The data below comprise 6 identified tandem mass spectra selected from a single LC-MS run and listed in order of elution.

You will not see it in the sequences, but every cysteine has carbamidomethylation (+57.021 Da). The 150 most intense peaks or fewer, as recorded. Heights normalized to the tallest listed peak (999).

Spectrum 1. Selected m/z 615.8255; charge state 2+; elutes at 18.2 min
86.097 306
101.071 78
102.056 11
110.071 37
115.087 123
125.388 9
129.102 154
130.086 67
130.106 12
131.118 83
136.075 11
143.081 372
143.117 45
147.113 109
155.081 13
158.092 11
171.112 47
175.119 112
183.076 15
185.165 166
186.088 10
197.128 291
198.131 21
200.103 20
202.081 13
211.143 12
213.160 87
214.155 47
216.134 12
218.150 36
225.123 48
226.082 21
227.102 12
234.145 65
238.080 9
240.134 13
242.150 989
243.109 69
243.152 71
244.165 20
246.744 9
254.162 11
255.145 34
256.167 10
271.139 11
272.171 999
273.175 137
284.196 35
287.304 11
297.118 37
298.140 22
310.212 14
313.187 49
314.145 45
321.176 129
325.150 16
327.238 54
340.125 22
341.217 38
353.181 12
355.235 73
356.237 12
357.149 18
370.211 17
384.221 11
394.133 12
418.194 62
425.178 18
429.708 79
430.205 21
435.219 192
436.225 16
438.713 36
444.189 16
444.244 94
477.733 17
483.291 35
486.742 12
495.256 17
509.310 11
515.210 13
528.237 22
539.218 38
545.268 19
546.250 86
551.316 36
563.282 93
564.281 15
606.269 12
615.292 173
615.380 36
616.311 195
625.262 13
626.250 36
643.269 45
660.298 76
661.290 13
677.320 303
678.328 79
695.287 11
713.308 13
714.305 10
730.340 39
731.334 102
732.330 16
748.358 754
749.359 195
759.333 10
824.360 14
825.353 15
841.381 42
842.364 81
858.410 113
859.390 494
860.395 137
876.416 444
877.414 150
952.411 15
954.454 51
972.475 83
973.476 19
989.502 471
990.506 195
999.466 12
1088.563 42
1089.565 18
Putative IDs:
#1 AAVLQANQNSSK [very high]
Mass error: +0.0 ppm; Explained intensity: 70%; Measured neutral mass: 1229.636 Da
Interpreted peaks: immonium L/I 86.097 | immonium Q 101.071 | a2 115.087 | y1-H2O 129.102 | y1-NH3 130.086 | y1-H2O 13C 130.106 | b2 143.081 | int. AV-CO 143.117 | y1 147.113 | int. AN-CO 158.092 | int. AV 171.112 | int. VL-CO 185.165 | int. AN 186.088 | int. QA 200.103 | int. NS 202.081 | int. VL 213.160 | a3 214.155 | y2-H2O 216.134 | y2 234.145 | b3 242.150 | int. NQ 243.109 | b3 13C 243.152 | int. AVL 284.196 | int. LQA 313.187 | int. QAN 314.145 | y3 321.176 | a4 327.238 | int. VLQ 341.217 | b4 355.235 | b4 13C 356.237 | int. NQN 357.149 | y4-NH3 418.194 | y8-H2O 2+ 429.708 | y8-H2O 2+ 13C 430.205 | y4 435.219 | y4 13C 436.225 | y8 2+ 438.713 | b5 483.291 | y9-NH3 2+ 486.742 | y9 2+ 495.256 | y5-H2O 545.268 | y5-NH3 546.250 | y5 563.282 | y5 13C 564.281 | y6-NH3 660.298 | y6 677.320 | y6 13C 678.328 | y7-H2O 730.340 | y7-NH3 731.334 | y7 748.358 | y7 13C 749.359 | y8-H2O 858.410 | y8-NH3 859.390 | y8-NH3 13C 860.395 | y8 876.416 | y8 13C 877.414 | y9-NH3 972.475 | y9-NH3 13C 973.476 | y9 989.502 | y9 13C 990.506 | y10 1088.563 | y10 13C 1089.565

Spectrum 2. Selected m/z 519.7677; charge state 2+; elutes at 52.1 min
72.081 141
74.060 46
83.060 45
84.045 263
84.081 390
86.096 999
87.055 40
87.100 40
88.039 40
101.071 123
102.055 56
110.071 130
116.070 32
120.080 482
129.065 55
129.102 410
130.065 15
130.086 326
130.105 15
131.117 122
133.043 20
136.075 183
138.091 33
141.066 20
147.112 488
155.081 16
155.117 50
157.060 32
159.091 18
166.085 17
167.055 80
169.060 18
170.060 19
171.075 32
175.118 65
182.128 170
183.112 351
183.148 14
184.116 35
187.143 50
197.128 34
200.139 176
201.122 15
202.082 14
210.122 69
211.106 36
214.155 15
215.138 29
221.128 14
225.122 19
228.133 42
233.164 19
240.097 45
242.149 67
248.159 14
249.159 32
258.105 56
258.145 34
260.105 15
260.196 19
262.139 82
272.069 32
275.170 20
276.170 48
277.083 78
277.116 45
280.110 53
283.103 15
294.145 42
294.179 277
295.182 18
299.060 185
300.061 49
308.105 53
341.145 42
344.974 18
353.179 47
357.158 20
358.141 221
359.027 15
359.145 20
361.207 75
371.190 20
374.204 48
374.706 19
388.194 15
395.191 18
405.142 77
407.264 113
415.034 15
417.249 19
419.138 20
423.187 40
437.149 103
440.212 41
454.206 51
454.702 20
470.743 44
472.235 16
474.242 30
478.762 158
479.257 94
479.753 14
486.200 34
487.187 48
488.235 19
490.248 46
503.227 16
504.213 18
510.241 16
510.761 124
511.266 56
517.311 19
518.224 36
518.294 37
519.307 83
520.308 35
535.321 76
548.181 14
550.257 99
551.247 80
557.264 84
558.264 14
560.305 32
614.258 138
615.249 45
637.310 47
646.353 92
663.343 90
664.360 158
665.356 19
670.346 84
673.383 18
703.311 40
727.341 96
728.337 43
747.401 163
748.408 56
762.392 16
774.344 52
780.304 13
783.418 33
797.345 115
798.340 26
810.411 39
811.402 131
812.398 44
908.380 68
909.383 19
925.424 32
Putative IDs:
#1 QVM(ox)EQLFK [very high]
Mass error: -0.7 ppm; Explained intensity: 58%; Measured neutral mass: 1037.521 Da
Interpreted peaks: immonium V 72.081 | immonium E-H2O 84.045 | immonium K-NH3 84.081 | immonium L/I 86.096 | immonium L/I 13C 87.100 | a1 101.071 | immonium E 102.055 | immonium F 120.080 | y1-H2O 129.102 | y1-NH3 130.086 | y1-H2O 13C 130.105 | y1 147.112 | a2 200.139 | b2-H2O 210.122 | b2-NH3 211.106 | int. QL-CO 214.155 | b2 228.133 | int. EQ-H2O 240.097 | int. QL 242.149 | int. EQ 258.105 | y2-H2O 276.170 | int. M(ox)E 277.083 | y2 294.179 | y2 13C 295.182 | int. EQL-H2O 353.179 | b3-H2O 357.158 | b3-NH3 358.141 | b3-NH3 13C 359.145 | int. EQL 371.190 | int. M(ox)EQ 405.142 | y3 407.264 | b4-CH4SO 440.212 | b4-H2O 486.200 | b4-NH3 487.187 | b4 504.213 | parent-H2O 2+ 510.761 | parent-H2O 2+ 13C 511.266 | y4-H2O 517.311 | int. M(ox)EQL 518.224 | y4 535.321 | b5-H2O 614.258 | b5-NH3 615.249 | y5-H2O 646.353 | y5 664.360 | b6-H2O 727.341 | y6-CH4SO 747.401 | y6-CH4SO 13C 748.408 | y6 811.402 | y6 13C 812.398

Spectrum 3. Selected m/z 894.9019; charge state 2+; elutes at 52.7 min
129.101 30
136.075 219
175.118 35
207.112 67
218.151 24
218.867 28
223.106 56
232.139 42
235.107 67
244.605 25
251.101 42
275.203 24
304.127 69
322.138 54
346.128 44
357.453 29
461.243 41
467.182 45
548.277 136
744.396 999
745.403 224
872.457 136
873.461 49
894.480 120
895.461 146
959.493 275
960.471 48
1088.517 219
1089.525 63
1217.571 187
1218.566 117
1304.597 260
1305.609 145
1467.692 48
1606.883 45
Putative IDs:
#1 AYSYSEESQPVSGATGR [very high]
Mass error: -3.9 ppm; Explained intensity: 84%; Measured neutral mass: 1787.789 Da
Interpreted peaks: immonium Y 136.075 | y1 175.118 | a2 207.112 | int. YS-CO 223.106 | y2 232.139 | b2 235.107 | int. YS 251.101 | b3-H2O 304.127 | b3 322.138 | y5 461.243 | y6 548.277 | y8 744.396 | y8 13C 745.403 | y9 872.457 | y9 13C 873.461 | y10 959.493 | y11 1088.517 | y11 13C 1089.525 | y12 1217.571 | y12 13C 1218.566 | y13 1304.597 | y13 13C 1305.609

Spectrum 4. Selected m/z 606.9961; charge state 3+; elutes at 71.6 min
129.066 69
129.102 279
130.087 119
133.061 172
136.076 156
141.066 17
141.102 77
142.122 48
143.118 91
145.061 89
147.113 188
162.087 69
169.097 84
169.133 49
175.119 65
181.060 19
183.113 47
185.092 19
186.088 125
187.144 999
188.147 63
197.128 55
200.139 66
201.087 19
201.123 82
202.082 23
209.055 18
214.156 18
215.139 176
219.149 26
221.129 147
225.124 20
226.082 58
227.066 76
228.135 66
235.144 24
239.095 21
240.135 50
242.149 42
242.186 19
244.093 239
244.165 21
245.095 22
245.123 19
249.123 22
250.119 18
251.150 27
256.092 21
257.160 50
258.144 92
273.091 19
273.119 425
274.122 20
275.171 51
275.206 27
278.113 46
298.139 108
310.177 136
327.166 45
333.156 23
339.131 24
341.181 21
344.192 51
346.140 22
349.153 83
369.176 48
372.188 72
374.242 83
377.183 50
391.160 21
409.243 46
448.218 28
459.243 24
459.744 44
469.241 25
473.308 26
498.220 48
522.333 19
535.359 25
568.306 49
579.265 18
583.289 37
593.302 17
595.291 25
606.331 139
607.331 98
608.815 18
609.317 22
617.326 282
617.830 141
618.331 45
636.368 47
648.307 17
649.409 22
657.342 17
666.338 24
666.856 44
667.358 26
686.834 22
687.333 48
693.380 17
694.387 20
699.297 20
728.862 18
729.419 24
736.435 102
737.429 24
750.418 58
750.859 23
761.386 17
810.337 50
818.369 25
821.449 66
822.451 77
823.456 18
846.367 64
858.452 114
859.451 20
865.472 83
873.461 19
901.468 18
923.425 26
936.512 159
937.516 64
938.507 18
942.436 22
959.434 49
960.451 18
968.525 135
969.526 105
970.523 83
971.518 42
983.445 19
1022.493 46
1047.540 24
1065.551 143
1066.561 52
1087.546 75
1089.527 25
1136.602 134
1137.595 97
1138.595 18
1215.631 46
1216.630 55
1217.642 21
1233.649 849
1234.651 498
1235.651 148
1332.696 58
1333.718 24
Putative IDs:
#1 TLSGQVPAEAESNFLKK [high]
Mass error: +7.8 ppm; Explained intensity: 62%; Measured neutral mass: 1817.966 Da
Interpreted peaks: y1-H2O 129.102 | y1-NH3 130.087 | int. PA-CO 141.102 | int. SG 145.061 | y1 147.113 | int. PA 169.097 | int. LS-H2O 183.113 | int. GQ 186.088 | a2 187.144 | a2 13C 188.147 | b2-H2O 197.128 | int. QV-CO 200.139 | int. AE 201.087 | int. LS 201.123 | int. SN 202.082 | b2 215.139 | int. QV 228.135 | int. LSG-H2O 240.135 | int. LK 242.186 | int. LSG 258.144 | int. SGQ 273.119 | int. SGQ 13C 274.122 | y2 275.206 | int. PAE 298.139 | b4-H2O 341.181 | int. SNF 349.153 | int. PAEA 369.176 | int. SGQV 372.188 | b5-H2O 469.241 | int. PAEAE 498.220 | y4 535.359 | b6-H2O 568.306 | y11-NH3 2+ 608.815 | y11-NH3 2+ 13C 609.317 | y11 2+ 617.326 | y11 2+ 13C 617.830 | y11 2+ 13C2 618.331 | y5 649.409 | b7-NH3 666.338 | y12 2+ 666.856 | y12 2+ 13C 667.358 | y6 736.435 | y7 865.472 | y8 936.512 | y8 13C 937.516 | y9-H2O 1047.540 | y9 1065.551 | y9 13C 1066.561 | y10 1136.602 | y10 13C 1137.595 | y10 13C2 1138.595 | y11-H2O 1215.631 | y11-NH3 1216.630 | y11-NH3 13C 1217.642 | y11 1233.649 | y11 13C 1234.651 | y11 13C2 1235.651 | y12 1332.696

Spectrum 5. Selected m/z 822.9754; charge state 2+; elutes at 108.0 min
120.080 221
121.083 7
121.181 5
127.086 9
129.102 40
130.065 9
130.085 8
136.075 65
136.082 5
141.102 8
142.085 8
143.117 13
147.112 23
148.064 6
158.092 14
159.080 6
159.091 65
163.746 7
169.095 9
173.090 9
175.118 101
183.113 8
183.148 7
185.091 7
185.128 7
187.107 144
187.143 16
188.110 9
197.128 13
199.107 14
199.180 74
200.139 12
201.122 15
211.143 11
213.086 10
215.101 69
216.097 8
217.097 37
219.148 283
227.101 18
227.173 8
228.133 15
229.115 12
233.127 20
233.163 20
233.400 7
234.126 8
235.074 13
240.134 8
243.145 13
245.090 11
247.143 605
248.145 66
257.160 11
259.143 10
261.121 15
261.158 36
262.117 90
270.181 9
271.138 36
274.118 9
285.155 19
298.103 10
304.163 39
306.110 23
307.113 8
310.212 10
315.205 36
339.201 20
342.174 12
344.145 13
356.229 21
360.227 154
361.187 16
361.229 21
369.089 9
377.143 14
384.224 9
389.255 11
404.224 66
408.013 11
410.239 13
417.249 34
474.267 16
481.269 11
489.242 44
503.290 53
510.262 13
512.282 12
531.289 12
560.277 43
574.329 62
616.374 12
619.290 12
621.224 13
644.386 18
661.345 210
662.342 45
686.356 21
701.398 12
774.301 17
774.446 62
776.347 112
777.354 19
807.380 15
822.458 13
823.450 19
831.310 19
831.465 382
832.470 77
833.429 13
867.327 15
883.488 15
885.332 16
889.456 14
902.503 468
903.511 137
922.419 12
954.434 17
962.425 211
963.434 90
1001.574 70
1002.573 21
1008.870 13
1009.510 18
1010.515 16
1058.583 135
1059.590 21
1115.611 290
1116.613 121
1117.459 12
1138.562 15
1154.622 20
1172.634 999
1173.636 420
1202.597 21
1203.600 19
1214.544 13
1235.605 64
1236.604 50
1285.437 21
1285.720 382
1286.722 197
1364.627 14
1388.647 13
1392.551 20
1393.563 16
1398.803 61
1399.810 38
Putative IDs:
#1 VFIIGGGVAGLSAVGTAR [very high]
Mass error: +0.2 ppm; Explained intensity: 69%; Measured neutral mass: 1643.936 Da
Interpreted peaks: immonium F 120.080 | immonium F 13C 121.083 | y1-NH3 158.092 | int. TA 173.090 | y1 175.118 | int. LS-H2O 183.113 | int. II-CO 199.180 | int. LS 201.122 | a2 219.148 | int. II 227.173 | int. IGG 228.133 | int. FI-CO 233.163 | b2 247.143 | b2 13C 248.145 | int. FI 261.158 | int. GGGV 271.138 | int. IGGG 285.155 | b3 360.227 | b3 13C 361.229 | y4 404.224 | y5 503.290 | y6 574.329 | y8 774.446 | y9 831.465 | y9 13C 832.470 | y10 902.503 | y10 13C 903.511 | y11 1001.574 | y11 13C 1002.573 | y12 1058.583 | y12 13C 1059.590 | y13 1115.611 | y13 13C 1116.613 | y14-H2O 1154.622 | y14 1172.634 | y14 13C 1173.636 | y15 1285.720 | y15 13C 1286.722 | y16 1398.803 | y16 13C 1399.810

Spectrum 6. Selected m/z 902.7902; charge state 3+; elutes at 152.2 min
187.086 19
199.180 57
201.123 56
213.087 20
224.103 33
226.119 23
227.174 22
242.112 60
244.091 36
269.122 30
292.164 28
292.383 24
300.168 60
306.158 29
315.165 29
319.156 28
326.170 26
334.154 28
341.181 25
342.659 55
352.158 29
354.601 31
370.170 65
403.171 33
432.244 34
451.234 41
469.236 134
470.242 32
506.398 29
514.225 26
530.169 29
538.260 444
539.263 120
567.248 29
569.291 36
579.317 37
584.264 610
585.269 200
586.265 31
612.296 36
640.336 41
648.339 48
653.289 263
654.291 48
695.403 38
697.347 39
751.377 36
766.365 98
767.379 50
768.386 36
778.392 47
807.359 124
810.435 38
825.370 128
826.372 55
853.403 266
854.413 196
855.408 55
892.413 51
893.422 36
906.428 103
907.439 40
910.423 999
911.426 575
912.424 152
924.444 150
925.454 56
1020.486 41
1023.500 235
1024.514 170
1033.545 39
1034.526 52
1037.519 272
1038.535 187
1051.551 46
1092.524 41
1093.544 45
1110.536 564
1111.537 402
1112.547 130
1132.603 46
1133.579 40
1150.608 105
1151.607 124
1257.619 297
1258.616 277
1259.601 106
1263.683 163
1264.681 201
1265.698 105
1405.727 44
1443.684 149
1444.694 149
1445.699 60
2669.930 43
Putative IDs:
#1 LLPGSQVDPGSVLWFSIGSIDSFER [high]
Mass error: -7.9 ppm; Explained intensity: 75%; Measured neutral mass: 2705.349 Da
Interpreted peaks: a2 199.180 | int. SI 201.123 | int. DP 213.087 | int. PGS-H2O 224.103 | y3 2+ 226.119 | b2 227.174 | int. PGS 242.112 | int. LW 300.168 | int. WF-CO 306.158 | int. SQV 315.165 | int. WF 334.154 | int. PGSV 341.181 | int. PGSQ 370.170 | y3 451.234 | int. PGSQV 469.236 | int. PGSQV 13C 470.242 | y4 538.260 | y4 13C 539.263 | b6-NH3 579.317 | int. PGSQVD 584.264 | int. PGSQVD 13C 585.269 | y5 653.289 | y5 13C 654.291 | b7 695.403 | y6 766.365 | b8 810.435 | y7 853.403 | y7 13C 854.413 | y8-H2O 892.413 | y8-H2O 13C 893.422 | y8 910.423 | y8 13C 911.426 | y8 13C2 912.424 | y9 1023.500 | b11-H2O 1033.545 | b11-NH3 1034.526 | b11 1051.551 | y10-H2O 1092.524 | y10 1110.536 | y10 13C 1111.537 | y10 13C2 1112.547 | b12-H2O 1132.603 | b12-NH3 1133.579 | b12 1150.608 | b12 13C 1151.607 | y11 1257.619 | y11 13C 1258.616 | b13 1263.683 | b13 13C 1264.681 | y12 1443.684 | y12 13C 1444.694 | y12 13C2 1445.699

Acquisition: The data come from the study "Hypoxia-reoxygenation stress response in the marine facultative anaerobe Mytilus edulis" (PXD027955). The sample comes from Mytilus edulis. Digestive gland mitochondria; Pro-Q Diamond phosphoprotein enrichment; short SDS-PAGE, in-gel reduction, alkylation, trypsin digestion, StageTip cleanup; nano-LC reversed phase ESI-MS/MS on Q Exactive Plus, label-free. The sample: material: digestive gland mitochondria; extract: phosphoprotein enrichment; treatment: normoxic control. Proteolytic enzyme: trypsin.